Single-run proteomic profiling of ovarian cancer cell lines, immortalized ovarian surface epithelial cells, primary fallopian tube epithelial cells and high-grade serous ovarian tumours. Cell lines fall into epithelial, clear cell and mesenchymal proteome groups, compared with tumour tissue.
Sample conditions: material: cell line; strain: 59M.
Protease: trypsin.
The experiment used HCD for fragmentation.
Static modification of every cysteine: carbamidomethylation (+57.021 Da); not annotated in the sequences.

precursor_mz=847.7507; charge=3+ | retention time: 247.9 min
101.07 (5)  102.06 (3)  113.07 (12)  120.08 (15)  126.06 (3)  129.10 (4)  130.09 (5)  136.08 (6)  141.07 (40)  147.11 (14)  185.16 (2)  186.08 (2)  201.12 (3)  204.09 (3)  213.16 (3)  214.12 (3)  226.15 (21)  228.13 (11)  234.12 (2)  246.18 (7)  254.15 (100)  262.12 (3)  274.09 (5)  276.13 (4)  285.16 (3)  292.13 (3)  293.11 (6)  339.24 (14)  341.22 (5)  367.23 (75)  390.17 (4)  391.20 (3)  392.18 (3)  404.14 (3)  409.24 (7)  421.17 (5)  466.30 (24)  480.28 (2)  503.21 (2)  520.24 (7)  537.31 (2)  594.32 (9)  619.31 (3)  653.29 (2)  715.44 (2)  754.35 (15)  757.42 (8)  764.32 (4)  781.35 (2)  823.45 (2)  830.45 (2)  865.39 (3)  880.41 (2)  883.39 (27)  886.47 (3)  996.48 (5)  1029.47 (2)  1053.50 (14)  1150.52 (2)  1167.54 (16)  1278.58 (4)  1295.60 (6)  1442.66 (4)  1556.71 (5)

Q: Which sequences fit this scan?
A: {"[Carbamyl]-PLIVQYEVNFQNGIECGGAYVK": "almost certain, 99%"}

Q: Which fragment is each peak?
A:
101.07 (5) [Imm-Q]  102.06 (3) [Imm-E]  113.07 (12) [a(1)]  120.08 (15) [Imm-F]  126.06 (3) [?]  129.10 (4) [y(1)-H2O]  130.09 (5) [y(1)-NH3]  136.08 (6) [Imm-Y]  141.07 (40) [b(1)]  147.11 (14) [y(1)]  185.16 (2) [internal IV-CO]  186.08 (2) [?]  201.12 (3) [?]  204.09 (3) [?]  213.16 (3) [internal IV]  214.12 (3) [internal VN]  226.15 (21) [a(2)]  228.13 (11) [internal VQ]  234.12 (2) [internal NF-CO]  246.18 (7) [y(2)]  254.15 (100) [b(2)]  262.12 (3) [internal NF]  274.09 (5) [?]  276.13 (4) [internal FQ]  285.16 (3) [internal NGI]  292.13 (3) [internal QY]  293.11 (6) [internal YE]  339.24 (14) [a(3)]  341.22 (5) [internal IVQ]  367.23 (75) [b(3)]  390.17 (4) [internal NFQ]  391.20 (3) [internal VQY]  392.18 (3) [internal YEV]  404.14 (3) [?]  409.24 (7) [y(3)]  421.17 (5) [internal QYE]  466.30 (24) [b(4)]  480.28 (2) [y(4)]  503.21 (2) [?]  520.24 (7) [internal VQYE]  537.31 (2) [?]  594.32 (9) [y(6)]  619.31 (3) [?]  653.29 (2) [?]  715.44 (2) [?]  754.35 (15) [y(7)]  757.42 (8) [b(6)]  764.32 (4) [?]  781.35 (2) [?]  823.45 (2) [?]  830.45 (2) [?]  865.39 (3) [y(8)-H2O]  880.41 (2) [?]  883.39 (27) [y(8)]  886.47 (3) [b(7)]  996.48 (5) [y(9)]  1029.47 (2) [y(18)-H2O²⁺]  1053.50 (14) [y(10)]  1150.52 (2) [y(11)-NH3]  1167.54 (16) [y(11)]  1278.58 (4) [y(12)-NH3]  1295.60 (6) [y(12)]  1442.66 (4) [y(13)]  1556.71 (5) [y(14)]

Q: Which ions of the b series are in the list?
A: b1, b2, b3, b4, b6 and b7.